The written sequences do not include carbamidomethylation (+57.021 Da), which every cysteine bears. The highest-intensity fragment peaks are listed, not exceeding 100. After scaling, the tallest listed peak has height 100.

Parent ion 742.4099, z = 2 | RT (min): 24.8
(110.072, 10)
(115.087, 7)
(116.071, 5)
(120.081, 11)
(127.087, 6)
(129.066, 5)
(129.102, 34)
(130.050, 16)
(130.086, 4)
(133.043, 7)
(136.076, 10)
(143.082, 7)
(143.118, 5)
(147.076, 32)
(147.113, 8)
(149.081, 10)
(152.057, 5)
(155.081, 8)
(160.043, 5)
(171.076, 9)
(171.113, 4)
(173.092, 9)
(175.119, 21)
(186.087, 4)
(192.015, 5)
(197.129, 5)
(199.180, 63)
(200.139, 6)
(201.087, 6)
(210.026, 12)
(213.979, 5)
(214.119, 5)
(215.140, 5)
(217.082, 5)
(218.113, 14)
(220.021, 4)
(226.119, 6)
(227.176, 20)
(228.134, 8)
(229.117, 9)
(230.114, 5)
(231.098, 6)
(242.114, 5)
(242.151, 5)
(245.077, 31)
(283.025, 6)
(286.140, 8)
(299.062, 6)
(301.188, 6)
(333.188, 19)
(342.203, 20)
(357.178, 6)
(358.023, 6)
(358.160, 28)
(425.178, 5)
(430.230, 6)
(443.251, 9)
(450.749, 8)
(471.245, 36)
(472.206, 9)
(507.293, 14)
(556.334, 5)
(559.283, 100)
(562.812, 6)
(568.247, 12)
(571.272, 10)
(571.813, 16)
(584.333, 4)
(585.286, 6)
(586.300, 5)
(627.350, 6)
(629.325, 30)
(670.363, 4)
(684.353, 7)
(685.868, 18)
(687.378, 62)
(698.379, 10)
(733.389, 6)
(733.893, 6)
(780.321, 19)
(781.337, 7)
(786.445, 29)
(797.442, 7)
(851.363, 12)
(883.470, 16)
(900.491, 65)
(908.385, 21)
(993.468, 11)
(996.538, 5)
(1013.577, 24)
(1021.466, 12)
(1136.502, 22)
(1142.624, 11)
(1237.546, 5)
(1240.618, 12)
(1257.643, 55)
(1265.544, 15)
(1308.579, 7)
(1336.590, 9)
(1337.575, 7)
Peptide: IIDELNVKPEGTR
Probability: 99%
Other possibilities: -
Calculated mass: 1482.8042 Da
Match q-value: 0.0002
Protein match: Collagen alpha-3(VI) chain (COL6A3, P12111)
Residues whose order the peaks leave open: P9-E10, G11-T12
Marked peaks: y5+ at 559.283; y8+ at 900.491; a2+ at 199.180; y6+ at 687.378; y11+ at 1257.643; b4+ at 471.245; internal DE at 245.077; y11++ at 629.325; y7+ at 786.445; internal IDE at 358.160; y9+ at 1013.577; y1+ at 175.119; b3+ at 342.203; b2+ at 227.176; y3+ at 333.188; y12++ at 685.868; y10++ at 571.813; y8-NH3+ at 883.470; y9++ at 507.293; y11-NH3+ at 1240.618; y10+ at 1142.624; b6+ at 698.379; internal DELN at 472.206; a4+ at 443.251; internal ID at 229.117; y8++ at 450.749; internal LN at 228.134; b7+ at 797.442; precursor-NH3++ at 733.893; y10-H2O++ at 562.812; internal LN-CO at 200.139; internal ELN at 357.178; a5+ at 556.334; internal DE-CO at 217.082; internal NV at 214.119; b5+ at 584.333

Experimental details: Sample species: Homo sapiens. Sample details: material: dermis (de-epithelialized skin); extract: 0.5 M sodium chloride (loosely bound ECM fraction). The proteins had been digested by trypsin. Spectrometer: Q Exactive.